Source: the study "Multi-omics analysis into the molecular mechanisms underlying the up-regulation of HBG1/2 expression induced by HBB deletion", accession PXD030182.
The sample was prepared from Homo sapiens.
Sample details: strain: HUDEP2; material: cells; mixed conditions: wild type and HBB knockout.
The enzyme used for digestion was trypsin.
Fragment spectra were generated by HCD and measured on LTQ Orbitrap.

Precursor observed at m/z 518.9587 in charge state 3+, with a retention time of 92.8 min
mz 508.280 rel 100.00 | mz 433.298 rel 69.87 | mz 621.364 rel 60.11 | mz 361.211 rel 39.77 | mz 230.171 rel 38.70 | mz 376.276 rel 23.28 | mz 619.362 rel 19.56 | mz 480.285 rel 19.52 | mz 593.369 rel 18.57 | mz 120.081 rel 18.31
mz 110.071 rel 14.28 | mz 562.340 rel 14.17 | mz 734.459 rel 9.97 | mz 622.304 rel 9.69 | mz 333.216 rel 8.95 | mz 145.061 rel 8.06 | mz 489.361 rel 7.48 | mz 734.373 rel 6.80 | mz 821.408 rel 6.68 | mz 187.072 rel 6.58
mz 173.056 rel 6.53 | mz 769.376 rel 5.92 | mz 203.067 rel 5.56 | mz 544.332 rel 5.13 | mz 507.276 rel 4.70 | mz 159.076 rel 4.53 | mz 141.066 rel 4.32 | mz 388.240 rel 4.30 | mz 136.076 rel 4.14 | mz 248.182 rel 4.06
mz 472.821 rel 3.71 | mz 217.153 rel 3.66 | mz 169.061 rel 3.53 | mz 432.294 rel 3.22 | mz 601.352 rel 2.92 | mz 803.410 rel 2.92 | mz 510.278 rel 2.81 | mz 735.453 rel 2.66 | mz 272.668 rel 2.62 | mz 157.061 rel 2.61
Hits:
#1 (+229.16)-MFILSDGEGK(+229.16), 0.99
Calculated monoisotopic mass: 1553.8529 Da | Mass error: +0.9 ppm | Matched intensity: 83% | Bonds covered: 7 of 9 | Source protein: Replication protein A 14 kDa subunit (RPA3, P35244) | Protein's organism: Homo sapiens | Neutral mass: 1553.854 Da | Order not fixed by the main ion series: L4-D6
Fragment ions: imm. F (120.08), int(DG-CO) (145.06), int(GE-CO) (159.08), int(GE-H2O) (169.06), int(DG) (173.06), int(GE) (187.07), int(SD) (203.07), y2++ (217.15), cleaved tag (230.17), y3-H2O++ (272.67), a1 (333.22), b1 (361.21), y1 (376.28), y2 (433.30), a2 (480.29), b2 (508.28), y3-H2O (544.33), y3 (562.34), a3 (593.37), y4-H2O (601.35), y4 (619.36), b3 (621.36), y6-H2O (803.41)